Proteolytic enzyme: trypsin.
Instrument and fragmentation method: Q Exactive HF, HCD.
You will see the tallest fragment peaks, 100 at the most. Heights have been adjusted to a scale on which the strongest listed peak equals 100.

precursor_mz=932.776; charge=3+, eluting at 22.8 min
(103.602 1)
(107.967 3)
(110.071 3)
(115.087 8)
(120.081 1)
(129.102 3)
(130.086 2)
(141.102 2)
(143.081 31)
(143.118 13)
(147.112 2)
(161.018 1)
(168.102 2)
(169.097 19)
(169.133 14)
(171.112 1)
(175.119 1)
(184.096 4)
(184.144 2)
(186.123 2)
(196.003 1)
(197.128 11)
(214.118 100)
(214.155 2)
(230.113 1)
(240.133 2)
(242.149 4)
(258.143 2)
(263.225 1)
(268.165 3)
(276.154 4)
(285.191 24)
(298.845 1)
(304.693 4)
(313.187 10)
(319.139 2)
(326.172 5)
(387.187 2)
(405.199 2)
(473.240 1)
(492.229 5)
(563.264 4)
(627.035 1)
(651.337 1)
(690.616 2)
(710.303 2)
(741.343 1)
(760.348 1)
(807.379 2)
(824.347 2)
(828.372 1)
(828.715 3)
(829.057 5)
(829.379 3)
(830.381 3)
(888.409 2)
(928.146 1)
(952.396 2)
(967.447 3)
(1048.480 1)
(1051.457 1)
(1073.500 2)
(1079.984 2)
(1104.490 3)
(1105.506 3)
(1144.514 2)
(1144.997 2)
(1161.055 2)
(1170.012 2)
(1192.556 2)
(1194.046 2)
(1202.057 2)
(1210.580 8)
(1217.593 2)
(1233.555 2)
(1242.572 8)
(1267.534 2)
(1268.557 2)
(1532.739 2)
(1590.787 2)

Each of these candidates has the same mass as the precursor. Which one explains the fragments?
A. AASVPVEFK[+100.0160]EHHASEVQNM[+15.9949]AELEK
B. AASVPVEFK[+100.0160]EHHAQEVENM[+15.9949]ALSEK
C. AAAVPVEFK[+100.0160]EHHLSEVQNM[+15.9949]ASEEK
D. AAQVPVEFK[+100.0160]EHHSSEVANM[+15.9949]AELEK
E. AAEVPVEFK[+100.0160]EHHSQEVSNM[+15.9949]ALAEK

Final answer: C, AAAVPVEFK[+100.0160]EHHLSEVQNM[+15.9949]ASEEK.

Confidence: confident, 99%
Peaks accounted for:
- imm. H, 110.071
- a2, 115.087
- imm. F, 120.081
- y1-H2O, 129.102
- y1-NH3, 130.086
- b2, 143.081
- int. AV-CO, 143.118
- y1, 147.112
- int. VP-CO, 169.133
- int. AV, 171.112
- a3, 186.123
- int. VP, 197.128
- b3, 214.118
- int. AAV, 242.149
- y2-H2O, 258.143
- int. AVP, 268.165
- y2, 276.154
- a4, 285.191
- b4, 313.187
- int. PVE, 326.172
- y3-H2O, 387.187
- y3, 405.199
- int. PVEF, 473.240
- y4, 492.229
- y5, 563.264
- y6, 710.303
- y7-CH4SO, 760.348
- y7, 824.347
- y8-CH4SO, 888.409
- y8, 952.396
- y9, 1051.457
- y17++, 1079.984
- y18++, 1144.514
- y19++, 1194.046
- y20-H2O++, 1233.555
- y20++, 1242.572
- y11, 1267.534